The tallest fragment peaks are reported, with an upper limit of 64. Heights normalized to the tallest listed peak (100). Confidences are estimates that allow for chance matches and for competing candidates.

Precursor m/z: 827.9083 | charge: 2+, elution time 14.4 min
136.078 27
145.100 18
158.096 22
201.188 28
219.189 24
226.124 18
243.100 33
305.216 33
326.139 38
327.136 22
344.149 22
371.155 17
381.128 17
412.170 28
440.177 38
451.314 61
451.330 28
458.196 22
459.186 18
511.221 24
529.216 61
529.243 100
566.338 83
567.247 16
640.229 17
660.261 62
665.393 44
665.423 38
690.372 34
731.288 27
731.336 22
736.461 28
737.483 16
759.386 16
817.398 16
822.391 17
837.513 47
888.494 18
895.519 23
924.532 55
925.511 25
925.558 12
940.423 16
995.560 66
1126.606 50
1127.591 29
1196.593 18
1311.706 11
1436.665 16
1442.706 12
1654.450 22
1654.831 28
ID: (ac)-AETNAMASTAVDK(itraq8)
Confidence in the match: confident
Elemental formula: C61[13C]7H115N18[15N]O26S
Mass error: -10.0 ppm
Explained intensity: 50%
Backbone bonds with an ion: 11 of 12
Taxon: Arachis hypogaea
Neutral mass: 1653.802 Da
Annotation: 451.314 = y1; 566.338 = y2; 665.423 = y3; 736.461 = y4; 837.513 = y5; 924.532 = y6; 995.560 = y7; 1126.606 = y8; 1311.706 = y10; 243.100 = b2; 344.149 = b3; 458.196 = b4; 529.216 = b5; 660.261 = b6; 326.139 = b3-H2O; 440.177 = b4-H2O; 511.221 = b5-H2O; 1654.831 = precursor; 305.216 = cleaved tag

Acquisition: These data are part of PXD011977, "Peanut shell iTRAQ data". The sample originates from Arachis hypogaea. Experimental condition: run type: fraction series; material: shell; extract: high-pH reversed-phase peptide fraction; itraq channels: mixed treatment conditions. Peptides were generated by digestion with trypsin. The instrument was TripleTOF 5600.